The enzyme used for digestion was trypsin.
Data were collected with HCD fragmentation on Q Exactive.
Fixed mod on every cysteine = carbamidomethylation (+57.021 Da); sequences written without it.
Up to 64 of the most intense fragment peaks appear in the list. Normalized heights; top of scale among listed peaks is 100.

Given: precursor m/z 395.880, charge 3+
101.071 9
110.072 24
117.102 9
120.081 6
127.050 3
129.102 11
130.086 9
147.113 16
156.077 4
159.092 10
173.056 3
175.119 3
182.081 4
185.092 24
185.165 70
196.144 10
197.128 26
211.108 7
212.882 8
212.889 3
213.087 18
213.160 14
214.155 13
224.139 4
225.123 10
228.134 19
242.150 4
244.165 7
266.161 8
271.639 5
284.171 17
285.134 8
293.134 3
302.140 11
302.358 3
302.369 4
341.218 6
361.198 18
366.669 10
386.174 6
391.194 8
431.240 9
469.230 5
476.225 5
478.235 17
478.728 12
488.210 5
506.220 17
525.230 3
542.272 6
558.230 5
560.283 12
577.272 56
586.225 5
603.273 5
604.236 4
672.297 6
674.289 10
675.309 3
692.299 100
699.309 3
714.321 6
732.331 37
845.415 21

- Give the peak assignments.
  immonium Q at 101.07, immonium H at 110.07, immonium F at 120.08, y_1-H2O at 129.10, y_1-NH3 at 130.09, y_1 at 147.11, a_2 at 185.17, b_2 at 213.16, y_2-H2O at 266.16, y_4-H2O²⁺ at 271.64, y_2 at 284.17, b_3 at 341.22, y_6²⁺ at 366.67, y_3 at 431.24, y_8-H2O²⁺ at 478.24, y_8-NH3²⁺ at 478.73, y_4-H2O at 542.27, y_4 at 560.28, y_5 at 675.31, y_6-H2O at 714.32, y_6 at 732.33, y_7 at 845.42

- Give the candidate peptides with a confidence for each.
  LVQLGDEFHK - firm

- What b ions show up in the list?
  b2 and b3.

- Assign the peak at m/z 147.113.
  Assignment for m/z 147.113: y_1, i.e. the last residue (K), charge 1+.